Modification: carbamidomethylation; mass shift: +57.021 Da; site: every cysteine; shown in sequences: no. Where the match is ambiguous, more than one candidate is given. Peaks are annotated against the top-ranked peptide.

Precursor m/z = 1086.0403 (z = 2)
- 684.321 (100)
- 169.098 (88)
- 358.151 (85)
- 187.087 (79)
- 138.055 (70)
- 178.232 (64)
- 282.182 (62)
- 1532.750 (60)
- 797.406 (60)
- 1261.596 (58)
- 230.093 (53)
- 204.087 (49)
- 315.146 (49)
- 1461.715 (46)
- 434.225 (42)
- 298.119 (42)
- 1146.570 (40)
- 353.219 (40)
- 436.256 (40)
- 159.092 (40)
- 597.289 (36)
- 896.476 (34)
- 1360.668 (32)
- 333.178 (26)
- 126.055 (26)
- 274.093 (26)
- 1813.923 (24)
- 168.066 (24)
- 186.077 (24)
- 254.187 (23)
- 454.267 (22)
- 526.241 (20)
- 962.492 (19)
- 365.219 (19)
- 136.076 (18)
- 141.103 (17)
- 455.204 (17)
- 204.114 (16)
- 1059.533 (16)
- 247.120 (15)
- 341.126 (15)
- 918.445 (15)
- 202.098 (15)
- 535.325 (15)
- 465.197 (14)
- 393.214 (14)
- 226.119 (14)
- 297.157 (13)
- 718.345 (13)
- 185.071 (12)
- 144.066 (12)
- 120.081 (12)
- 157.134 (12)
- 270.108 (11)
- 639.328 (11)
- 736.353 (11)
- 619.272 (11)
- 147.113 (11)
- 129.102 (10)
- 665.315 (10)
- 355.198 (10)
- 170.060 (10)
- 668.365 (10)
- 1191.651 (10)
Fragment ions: 147.113 [y(1) +K], 333.178 [y(3) +GE], 434.225 [y(4) +T], 597.289 [y(5) +Y], 684.321 [y(6) +S], 797.406 [y(7) +I], 896.476 [y(8) +V], 1059.533 [y(9) +Y], 1146.570 [y(10) +S], 1261.596 [y(11) +D], 1360.668 [y(12) +V], 1461.715 [y(13) +T], 1532.750 [y(14) +A], 1813.923 [y(17) +PAI], 230.093 [b(1) +[+43.0058]-W], 358.151 [b(2) +Q], 455.204 [b(3) +P], 526.241 [b(4) +A], 639.328 [b(5) +I], 129.102 [y(1)-H2O], 962.492 [y(18)-H2O++], 341.126 [b(2)-NH3], 202.098 [a(1)], 141.103 [internal PA-CO], 169.098 [internal PA], 226.119 [internal QP], 282.182 [internal PAI], 297.157 [internal QPA], 353.219 [internal PAIA], 454.267 [internal PAIAT], 465.197 [internal VDSY], 136.076 [imm(Y)], 159.092 [imm(W)]
Possible identities:
- [+43.0058]-WQPAIATVDSYVISYTGEK (0.85)
Calculated mass: 2170.0582 Da; Bonds covered: 17 of 18; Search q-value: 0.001; Source protein: Tenascin (TNC, P24821); Precursor neutral mass: 2170.066 Da; Order not shown by the fragments: G17-E18

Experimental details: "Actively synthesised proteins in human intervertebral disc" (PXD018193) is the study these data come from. Source organism: Homo sapiens. Sample details: material: annulus fibrosus; clinical group: adolescent idiopathic scoliosis (young, non-degenerated); treatment: ex vivo explant culture with heavy arginine and lysine in hypoxia (1% oxygen); time: 7 days; medium: arginine- and lysine-free alpha-MEM with 10% dialysed FBS, Arg6 and Lys4. The proteins were cleaved with trypsin. Recorded with HCD fragmentation (instrument: Orbitrap Fusion Lumos).